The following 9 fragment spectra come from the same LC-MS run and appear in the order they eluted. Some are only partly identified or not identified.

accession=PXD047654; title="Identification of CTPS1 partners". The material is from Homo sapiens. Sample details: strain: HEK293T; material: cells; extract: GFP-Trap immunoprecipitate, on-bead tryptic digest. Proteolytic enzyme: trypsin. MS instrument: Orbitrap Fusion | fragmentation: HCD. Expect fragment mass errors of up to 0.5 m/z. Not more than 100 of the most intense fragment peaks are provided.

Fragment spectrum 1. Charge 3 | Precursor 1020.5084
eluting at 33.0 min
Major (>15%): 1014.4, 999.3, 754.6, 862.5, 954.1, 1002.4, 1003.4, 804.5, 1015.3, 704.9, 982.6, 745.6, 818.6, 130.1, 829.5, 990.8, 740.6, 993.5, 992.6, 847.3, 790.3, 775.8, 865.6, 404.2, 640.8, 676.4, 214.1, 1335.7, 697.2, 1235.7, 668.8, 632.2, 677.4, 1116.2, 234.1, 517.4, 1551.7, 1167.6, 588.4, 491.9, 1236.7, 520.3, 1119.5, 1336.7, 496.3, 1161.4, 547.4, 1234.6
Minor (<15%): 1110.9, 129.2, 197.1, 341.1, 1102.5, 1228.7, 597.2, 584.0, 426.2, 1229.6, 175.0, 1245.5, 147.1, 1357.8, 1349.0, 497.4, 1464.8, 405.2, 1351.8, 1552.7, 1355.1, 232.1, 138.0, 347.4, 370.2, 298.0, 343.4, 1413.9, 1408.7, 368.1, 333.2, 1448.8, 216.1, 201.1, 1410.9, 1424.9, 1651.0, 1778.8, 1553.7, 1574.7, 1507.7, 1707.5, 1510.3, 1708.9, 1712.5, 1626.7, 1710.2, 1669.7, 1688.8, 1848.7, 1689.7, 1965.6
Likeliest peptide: GRPGQTGKEALGQAGVSETDNSSQDALGLSK isolated at M+1
Conf.: almost certain
Formula: C124H208N40O50
Interpreted peaks: y1-18 = 129.2, y1 = 147.1, b2-17 = 197.1, b2 = 214.1, y2-18 = 216.1, y2 = 234.1, y3 = 347.4, b4 = 368.1, y4 = 404.2, y4 13C = 405.2, b10(2+) = 491.9, b5 = 496.3, y5 = 517.4, y6 = 588.4, b6 = 597.2, b13(2+) = 640.8, b14(2+) = 676.4, b15(2+) = 704.9, b16-18(2+) = 745.6, b16(2+) = 754.6, b18(2+) = 862.5, y19(2+) = 954.1, y20(2+) or b10 = 982.6, p-18(3+) = 1014.4, y11-17 = 1102.5, y11 = 1119.5, y12 = 1234.6, y13 = 1335.7, y13 13C = 1336.7, b14 = 1351.8, b15 = 1408.7, y14 = 1464.8, b16 = 1507.7, y15 = 1551.7, y15 13C = 1552.7, y16 = 1651.0, y18 = 1778.8

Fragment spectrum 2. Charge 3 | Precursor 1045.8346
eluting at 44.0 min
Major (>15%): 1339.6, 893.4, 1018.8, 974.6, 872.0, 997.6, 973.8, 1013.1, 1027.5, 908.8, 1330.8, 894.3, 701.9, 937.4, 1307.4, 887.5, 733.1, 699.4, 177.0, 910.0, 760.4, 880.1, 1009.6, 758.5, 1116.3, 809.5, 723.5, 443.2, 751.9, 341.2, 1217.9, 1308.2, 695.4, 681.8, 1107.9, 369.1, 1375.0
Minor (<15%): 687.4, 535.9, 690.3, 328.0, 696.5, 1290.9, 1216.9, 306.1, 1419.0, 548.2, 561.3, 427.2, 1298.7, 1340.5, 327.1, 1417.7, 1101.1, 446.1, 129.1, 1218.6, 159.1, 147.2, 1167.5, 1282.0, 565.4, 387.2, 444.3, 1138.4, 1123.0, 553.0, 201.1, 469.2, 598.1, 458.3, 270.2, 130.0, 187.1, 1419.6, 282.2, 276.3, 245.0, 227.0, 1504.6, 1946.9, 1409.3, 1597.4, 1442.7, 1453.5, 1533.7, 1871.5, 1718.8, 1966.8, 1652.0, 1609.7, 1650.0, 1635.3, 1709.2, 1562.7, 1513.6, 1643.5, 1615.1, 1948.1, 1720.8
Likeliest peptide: VSLSAPM(+15.99)TTN(+0.98)GLPESTDSKEANLQQNEEK
Conf.: more likely than not
Alternative assignments: VSLSAPM(+15.99)TTNGLPESTDSKEANLQQNEEK isolated at M+1 (less likely)
Interpreted peaks under the best match: y1-18 = 129.1, y1 = 147.2, a2 = 159.1, b2 = 187.1, y2 = 276.3, b3-18 = 282.2, b4-18 = 369.1, b4 or y3-18 = 387.2, b5 = 458.3, y18(3+) = 687.4, b14-18(2+) = 699.4, b15(2+) = 751.9, y24(3+) = 893.4, y17(2+) = 973.8, y28(3+) = 1013.1, y20(2+) or b22-17(2+) = 1116.3, y21(2+) = 1167.5, y22(2+) = 1217.9, y23(2+) = 1290.9, y11 = 1330.8, y24(2+) = 1339.6, y25(2+) = 1375.0, y12 = 1417.7, y26(2+) = 1419.0, b17 = 1718.8, y15 = 1720.8, y17 = 1946.9, y17 13C = 1948.1

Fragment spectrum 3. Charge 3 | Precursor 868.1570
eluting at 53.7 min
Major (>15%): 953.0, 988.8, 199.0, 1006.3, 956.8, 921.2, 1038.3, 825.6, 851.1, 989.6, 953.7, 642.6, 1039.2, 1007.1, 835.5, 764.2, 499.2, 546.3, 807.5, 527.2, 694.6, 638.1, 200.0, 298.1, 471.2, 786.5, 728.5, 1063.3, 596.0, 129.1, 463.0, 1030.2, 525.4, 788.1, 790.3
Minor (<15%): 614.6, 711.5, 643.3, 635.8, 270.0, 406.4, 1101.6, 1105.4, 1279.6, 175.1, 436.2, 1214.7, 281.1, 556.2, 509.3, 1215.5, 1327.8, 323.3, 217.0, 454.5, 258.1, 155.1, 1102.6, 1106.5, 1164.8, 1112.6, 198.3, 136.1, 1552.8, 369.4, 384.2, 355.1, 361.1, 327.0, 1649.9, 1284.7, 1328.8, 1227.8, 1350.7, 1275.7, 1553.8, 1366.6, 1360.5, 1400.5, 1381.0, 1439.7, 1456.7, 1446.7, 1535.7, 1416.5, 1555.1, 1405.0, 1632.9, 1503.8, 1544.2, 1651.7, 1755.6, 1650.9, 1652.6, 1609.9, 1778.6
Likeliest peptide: RVKPTGSILPPQLLNSPYLHDQK isolated at M+1
Conf.: almost certain
Formula: C118H193N33O33
Interpreted peaks: Imm-Y = 136.1, y2-17 = 258.1, b3 = 384.2, y4-18 = 509.3, b10(2+) = 525.4, y4 = 527.2, b12(2+) = 638.1, b13(2+) = 694.6, y12(2+) = 728.5, y6-17 = 786.5, y14(2+) = 825.6, b19(2+) = 1038.3, y9 = 1101.6, y9 13C = 1102.6, y10 = 1214.7, y11 = 1327.8, y11 13C = 1328.8, y13-17 = 1535.7, y13 = 1552.8, y13 13C = 1553.8, y14-17 = 1632.9, y14 = 1649.9, y14 13C = 1650.9

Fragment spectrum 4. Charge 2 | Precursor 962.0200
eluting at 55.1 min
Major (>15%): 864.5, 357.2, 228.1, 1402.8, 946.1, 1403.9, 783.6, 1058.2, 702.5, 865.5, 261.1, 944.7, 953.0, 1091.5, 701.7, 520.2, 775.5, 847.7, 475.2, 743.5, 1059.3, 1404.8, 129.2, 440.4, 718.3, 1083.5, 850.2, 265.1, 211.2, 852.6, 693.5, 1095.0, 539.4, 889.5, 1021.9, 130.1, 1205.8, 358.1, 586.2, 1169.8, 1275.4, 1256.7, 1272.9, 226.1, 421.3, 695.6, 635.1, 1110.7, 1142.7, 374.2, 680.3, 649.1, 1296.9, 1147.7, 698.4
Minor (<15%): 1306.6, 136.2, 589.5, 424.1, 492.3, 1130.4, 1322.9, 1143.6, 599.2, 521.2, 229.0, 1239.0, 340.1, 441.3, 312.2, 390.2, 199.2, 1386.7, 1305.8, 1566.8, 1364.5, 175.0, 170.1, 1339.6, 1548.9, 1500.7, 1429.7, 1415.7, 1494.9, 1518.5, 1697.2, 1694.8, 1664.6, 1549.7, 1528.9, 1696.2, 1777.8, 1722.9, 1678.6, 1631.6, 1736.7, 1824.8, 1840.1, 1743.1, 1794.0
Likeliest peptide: VQEYPTLKVPYETLNK isolated at M+1
Conf.: almost certain
Formula: C89H140N20O27
Interpreted peaks: y1-18 = 129.2, Imm-Y = 136.2, b2-17 = 211.2, b2 = 228.1, y2 = 261.1, b3-17 = 340.1, b3 = 357.2, b3 13C = 358.1, y3 = 374.2, y4 = 475.2, a4 = 492.3, b4 = 520.2, b4 13C = 521.2, y5-18 = 586.2, b5-18 = 599.2, y12(2+) = 701.7, b6 = 718.3, y13(2+) = 783.6, y7 = 864.5, y7 13C = 865.5, p-18(2+) = 953.0, y9 = 1091.5, y11 = 1305.8, y12 = 1402.8, y12 13C = 1403.9, b12-18 = 1429.7, b13 or y13-17 = 1548.9, y14 = 1694.8

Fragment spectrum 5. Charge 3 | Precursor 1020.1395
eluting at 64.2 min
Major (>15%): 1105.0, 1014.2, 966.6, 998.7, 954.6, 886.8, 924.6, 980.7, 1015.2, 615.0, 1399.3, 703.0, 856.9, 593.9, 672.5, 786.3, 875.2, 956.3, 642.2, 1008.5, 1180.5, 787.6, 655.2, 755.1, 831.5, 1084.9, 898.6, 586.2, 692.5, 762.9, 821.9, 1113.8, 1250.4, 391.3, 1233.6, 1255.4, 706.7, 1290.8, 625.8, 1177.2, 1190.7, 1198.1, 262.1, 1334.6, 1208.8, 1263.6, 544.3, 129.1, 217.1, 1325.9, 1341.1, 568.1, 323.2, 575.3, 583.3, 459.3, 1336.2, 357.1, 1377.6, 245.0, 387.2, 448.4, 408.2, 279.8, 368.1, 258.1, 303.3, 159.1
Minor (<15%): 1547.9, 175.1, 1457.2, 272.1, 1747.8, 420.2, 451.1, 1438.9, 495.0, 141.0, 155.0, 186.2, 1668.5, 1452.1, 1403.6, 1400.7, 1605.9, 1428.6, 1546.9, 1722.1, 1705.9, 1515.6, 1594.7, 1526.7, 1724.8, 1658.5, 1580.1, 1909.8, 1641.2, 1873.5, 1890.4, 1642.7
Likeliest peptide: M(+15.99)NESDAWFEEKQQQFENLDQQLRK isolated at M+1
Conf.: less likely
Alternative assignments: M(+15.99)NESDAWFEEKQQ(+0.98)QFENLDQQLRK (less likely); M(+15.99)NESDAWFEEKQ(+0.98)QQFENLDQQLRK (less likely); M(+15.99)NESDAWFEEKQQQ(+0.98)FENLDQQLRK (less likely)
Interpreted peaks under the best match: y1-18 = 129.1, Imm-W = 159.1, b2-17 = 245.0, b2 = 262.1, y2 = 303.3, b3 = 391.3, y7(2+) = 451.1, y4 = 544.3, b5-18 = 575.3, y5 = 672.5, b11(2+) = 692.5, y6 = 787.6, y15(2+) = 966.6, y17(2+) = 1105.0, y19(2+) = 1233.6, b10 = 1255.4, y10 or y20(2+) = 1290.8, y21(2+) = 1334.6, y11-18 = 1400.7, y12 = 1546.9

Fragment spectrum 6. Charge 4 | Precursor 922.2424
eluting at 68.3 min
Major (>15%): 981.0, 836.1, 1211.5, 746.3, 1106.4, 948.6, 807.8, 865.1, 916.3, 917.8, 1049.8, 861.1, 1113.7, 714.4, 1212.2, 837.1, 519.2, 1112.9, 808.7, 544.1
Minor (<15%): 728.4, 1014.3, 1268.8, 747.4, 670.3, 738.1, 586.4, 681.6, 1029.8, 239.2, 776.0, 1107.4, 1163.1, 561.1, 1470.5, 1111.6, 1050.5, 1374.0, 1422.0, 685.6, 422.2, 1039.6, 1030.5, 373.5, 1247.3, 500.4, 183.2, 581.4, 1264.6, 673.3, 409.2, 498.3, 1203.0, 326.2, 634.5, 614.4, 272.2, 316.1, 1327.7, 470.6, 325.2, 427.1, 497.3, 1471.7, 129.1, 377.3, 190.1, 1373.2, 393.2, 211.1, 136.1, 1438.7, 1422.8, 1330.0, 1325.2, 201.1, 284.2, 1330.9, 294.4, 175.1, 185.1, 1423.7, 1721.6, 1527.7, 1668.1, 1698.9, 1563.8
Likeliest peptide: THSTATM(+15.99)PPPINPILASLQHNSILTPTRVSSSATK isolated at M+1
Conf.: highly likely
Formula: C159H266N46O52S
Interpreted peaks: y1-18 = 129.1, a2 = 211.1, b2 = 239.2, b3 = 326.2, b4-18 = 409.2, b8(2+) = 422.2, b4 = 427.1, b5 = 498.3, b10(2+) = 519.2, b6-18 = 581.4, b13(2+) = 681.6, b7-18 = 728.4, b14(2+) or y21(3+) = 738.1, b7 = 746.3, b7 13C = 747.4, b22(3+) = 776.0, y26(3+) = 916.3, p-18(4+) = 917.8, y27(3+) = 948.6, y28(3+) = 981.0, y19(2+) = 1014.3, y29(3+) = 1029.8, y20(2+) = 1049.8, y21(2+) = 1106.4, b22(2+) or y22(2+) = 1163.1, y23(2+) = 1211.5, b12 = 1264.6, y26(2+) = 1373.2, y27(2+) = 1422.0, y28(2+) = 1470.5, y16 = 1698.9

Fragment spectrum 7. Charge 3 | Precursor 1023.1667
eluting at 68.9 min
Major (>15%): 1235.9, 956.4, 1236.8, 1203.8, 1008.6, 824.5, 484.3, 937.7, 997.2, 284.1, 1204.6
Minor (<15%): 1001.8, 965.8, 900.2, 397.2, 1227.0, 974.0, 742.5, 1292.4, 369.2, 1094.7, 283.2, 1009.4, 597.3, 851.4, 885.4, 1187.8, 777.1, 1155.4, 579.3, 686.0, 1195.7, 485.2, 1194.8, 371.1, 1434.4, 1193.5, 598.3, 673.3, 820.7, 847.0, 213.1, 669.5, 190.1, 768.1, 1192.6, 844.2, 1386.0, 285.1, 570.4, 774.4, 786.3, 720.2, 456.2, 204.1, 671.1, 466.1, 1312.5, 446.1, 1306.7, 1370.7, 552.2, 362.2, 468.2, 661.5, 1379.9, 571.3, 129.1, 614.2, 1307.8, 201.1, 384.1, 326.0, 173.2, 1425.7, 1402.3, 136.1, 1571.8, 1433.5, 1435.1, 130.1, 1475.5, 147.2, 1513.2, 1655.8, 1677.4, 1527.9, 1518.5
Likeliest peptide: LSPDAIPGKWTSQDSLLGM(+15.99)EFSGRDASGK isolated at M+1
Conf.: highly likely
Formula: C132H208N36O46S
Interpreted peaks: y1-18 = 129.1, y1 = 147.2, a2 = 173.2, b2 = 201.1, y2 = 204.1, y4 = 362.2, b5-18 = 466.1, b5 = 484.3, b5 13C = 485.2, b6-18 = 579.3, b6 = 597.3, y7-17 = 673.3, y13(2+) = 686.0, y14(2+) = 742.5, y23(3+) = 824.5, a9 = 851.4, y27(3+) = 956.4, y19(2+) = 1001.8, y20(2+) = 1094.7, y23-17(2+) or y23-18(2+) = 1227.0, y23(2+) = 1235.9, y24(2+) = 1292.4, y13 = 1370.7

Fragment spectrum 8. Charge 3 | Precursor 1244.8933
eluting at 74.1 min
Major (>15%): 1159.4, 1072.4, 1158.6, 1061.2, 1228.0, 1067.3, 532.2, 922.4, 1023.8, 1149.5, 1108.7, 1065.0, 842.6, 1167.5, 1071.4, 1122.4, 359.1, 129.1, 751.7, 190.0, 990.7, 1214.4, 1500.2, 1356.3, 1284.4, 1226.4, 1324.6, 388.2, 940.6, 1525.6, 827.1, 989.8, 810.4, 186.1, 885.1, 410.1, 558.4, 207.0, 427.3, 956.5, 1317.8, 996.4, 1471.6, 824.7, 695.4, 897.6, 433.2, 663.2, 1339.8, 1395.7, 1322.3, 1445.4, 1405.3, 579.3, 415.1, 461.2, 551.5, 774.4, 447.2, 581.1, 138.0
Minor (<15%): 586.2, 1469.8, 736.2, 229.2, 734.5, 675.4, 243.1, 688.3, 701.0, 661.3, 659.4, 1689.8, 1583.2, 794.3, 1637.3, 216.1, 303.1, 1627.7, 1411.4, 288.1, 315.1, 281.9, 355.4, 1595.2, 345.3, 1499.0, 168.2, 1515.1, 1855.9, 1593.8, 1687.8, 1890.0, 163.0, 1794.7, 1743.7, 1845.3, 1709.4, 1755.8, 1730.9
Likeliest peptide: AGGAGFGTDGDDQEAINEAISVKQEVTDM(+15.99)NYPSNKS isolated at M+1
Conf.: highly likely
Formula: C154H239N43O63S
Interpreted peaks: b2 = 129.1, b3 = 186.1, y2-18 = 216.1, a4 = 229.2, a6 = 433.2, b6 = 461.2, y5 = 532.2, y6 = 695.4, y12(2+) = 701.0, b9 = 734.5, y16(2+) = 922.4, y8 = 956.5, y9 = 1071.4, y29(3+) = 1072.4, b13 = 1149.5, y32(3+) = 1159.4, y22(2+) = 1228.0, b27-18(2+) = 1322.3, y24(2+) = 1356.3, y26(2+) = 1471.6, b18-18 = 1687.8, y15 = 1755.8, b20 = 1890.0

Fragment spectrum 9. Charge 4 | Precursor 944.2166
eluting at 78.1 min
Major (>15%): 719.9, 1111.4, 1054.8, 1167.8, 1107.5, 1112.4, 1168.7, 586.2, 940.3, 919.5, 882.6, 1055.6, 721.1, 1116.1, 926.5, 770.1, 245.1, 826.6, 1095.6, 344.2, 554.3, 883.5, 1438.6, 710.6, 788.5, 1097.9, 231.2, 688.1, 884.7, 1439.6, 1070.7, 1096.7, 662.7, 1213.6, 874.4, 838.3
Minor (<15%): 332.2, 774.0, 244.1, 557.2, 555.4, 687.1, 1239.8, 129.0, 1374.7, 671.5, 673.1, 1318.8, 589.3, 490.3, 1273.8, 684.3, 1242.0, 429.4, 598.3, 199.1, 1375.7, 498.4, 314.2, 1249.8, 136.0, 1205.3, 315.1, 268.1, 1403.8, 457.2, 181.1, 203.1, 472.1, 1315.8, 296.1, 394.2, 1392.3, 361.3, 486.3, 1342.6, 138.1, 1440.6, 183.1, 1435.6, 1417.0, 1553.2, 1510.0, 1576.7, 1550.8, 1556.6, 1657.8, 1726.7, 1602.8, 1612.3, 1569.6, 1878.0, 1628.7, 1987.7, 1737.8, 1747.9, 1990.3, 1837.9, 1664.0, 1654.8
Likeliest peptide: TELISVSEVHPSRLQTTDNLLPM(+15.99)SPEEFDEVSR isolated at M+2
Conf.: highly likely
Formula: C161H259N43O59S
Interpreted peaks: y3(2+) = 181.1, a2 = 203.1, b2 = 231.2, y2-18 = 244.1, y2-17 = 245.1, b3 = 344.2, y3 = 361.3, a4 = 429.4, b4 = 457.2, y4 = 490.3, y9(2+) = 554.3, y11(2+) = 671.5, y12(2+) = 719.9, b17(2+) = 940.3, b19(2+) = 1054.8, b10 = 1095.6, b10 13C = 1096.7, y9 = 1107.5, b20(2+) = 1111.4, b21(2+) = 1167.8, b13 = 1435.6, y12 = 1438.6, y12 13C = 1439.6